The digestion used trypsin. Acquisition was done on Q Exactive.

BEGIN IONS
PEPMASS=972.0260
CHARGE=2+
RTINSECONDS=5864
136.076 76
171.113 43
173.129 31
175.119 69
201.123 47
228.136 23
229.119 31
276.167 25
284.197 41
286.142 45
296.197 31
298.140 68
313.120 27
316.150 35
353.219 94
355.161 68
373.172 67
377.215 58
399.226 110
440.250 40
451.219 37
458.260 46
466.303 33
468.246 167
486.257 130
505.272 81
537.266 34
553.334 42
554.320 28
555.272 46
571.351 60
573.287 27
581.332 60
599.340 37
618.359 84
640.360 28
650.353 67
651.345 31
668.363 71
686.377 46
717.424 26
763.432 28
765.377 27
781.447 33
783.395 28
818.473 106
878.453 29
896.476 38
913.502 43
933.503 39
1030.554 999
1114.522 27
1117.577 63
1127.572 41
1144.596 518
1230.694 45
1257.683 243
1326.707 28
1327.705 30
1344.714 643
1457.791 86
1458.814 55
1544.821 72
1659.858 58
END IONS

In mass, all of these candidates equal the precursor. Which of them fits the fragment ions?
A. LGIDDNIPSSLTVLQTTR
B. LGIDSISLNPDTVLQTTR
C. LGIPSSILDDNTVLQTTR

Choose B, LGIDSISLNPDTVLQTTR. Matches (b and y ions) = 12 for A, 22 for B and 10 for C.

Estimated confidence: 99%
Labelled peaks:
- y1, 175.12
- y2, 276.17
- y3, 377.22
- y4, 505.27
- y5, 618.36
- y6, 717.42
- y7, 818.47
- y8, 933.50
- y9, 1030.55
- y10, 1144.60
- y11, 1257.68
- y12, 1344.71
- y13, 1457.79
- y14, 1544.82
- y15, 1659.86
- b2, 171.11
- b3, 284.20
- b4, 399.23
- b5, 486.26
- b6, 599.34
- b7, 686.38
- b9, 913.50
- y10-NH3, 1127.57
- y12-H2O, 1326.71
- y16-NH3++, 878.45
- b5-H2O, 468.25
- b6-H2O, 581.33
- b7-H2O, 668.36
- b8-H2O, 781.45
- b9-NH3, 896.48
- a5, 458.26
- int. SI-CO, 173.13
- int. SI, 201.12
- int. LN, 228.14
- int. ID, 229.12
- int. GID, 286.14
- int. IDS-H2O, 298.14
- int. IDS, 316.15
- int. GIDS, 373.17
- y12-H2O 13C, 1327.71